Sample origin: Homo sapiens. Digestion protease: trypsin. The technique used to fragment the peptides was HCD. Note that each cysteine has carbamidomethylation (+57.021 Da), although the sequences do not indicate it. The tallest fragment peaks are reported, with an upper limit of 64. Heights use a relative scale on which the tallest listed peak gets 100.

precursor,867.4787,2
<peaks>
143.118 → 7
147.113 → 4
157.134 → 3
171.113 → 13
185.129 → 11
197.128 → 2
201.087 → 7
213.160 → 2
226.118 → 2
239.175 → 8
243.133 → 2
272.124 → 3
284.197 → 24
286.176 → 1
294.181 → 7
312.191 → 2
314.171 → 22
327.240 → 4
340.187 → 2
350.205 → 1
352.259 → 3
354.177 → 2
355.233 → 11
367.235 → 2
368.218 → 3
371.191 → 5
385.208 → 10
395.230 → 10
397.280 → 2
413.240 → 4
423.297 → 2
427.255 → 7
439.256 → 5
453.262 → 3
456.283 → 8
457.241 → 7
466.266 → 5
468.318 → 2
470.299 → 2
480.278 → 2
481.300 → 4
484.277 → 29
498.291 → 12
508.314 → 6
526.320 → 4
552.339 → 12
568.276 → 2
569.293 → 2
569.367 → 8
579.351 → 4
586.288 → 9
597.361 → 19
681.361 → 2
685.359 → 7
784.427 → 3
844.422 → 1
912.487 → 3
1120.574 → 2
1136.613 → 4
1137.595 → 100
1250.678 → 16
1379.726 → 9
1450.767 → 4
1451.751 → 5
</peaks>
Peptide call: AVLAELPQQVVQ[Deamidated]YFK
Confidence: confident, 99%
Modified residues: deamidation on Q12; Formula: C82H128N18O23; Calculated mass: 1732.9400 Da; Precursor error: +1.7 ppm; Explained intensity: 76%; Measured neutral mass: 1732.943 Da; Residues whose order the peaks leave open: A1-V2, P7-Q8
Peak annotations:
1137.595 y9
484.277 b5
284.197 b3
314.171 internal-LAE
597.361 b6
1250.678 y10
171.113 b2
355.233 b4
185.129 internal-LA
1379.726 y11
586.288 y4
456.283 a5
569.367 a6
457.241 y3
143.118 a2
294.181 y2
685.359 y5
427.255 internal-LAEL
201.087 internal-AE
466.266 b5-H2O
413.240 internal-VLAE
579.351 b6-H2O
147.113 y1
1450.767 y12
327.240 a4
912.487 y7
157.134 internal-LA-CO
784.427 y6
354.177 internal-PQQ
340.187 internal-ELP
681.361 y11-H2O 2+
226.118 internal-PQ
1120.574 y9-NH3
243.133 internal-EL
568.276 y4-H2O
213.160 internal-VL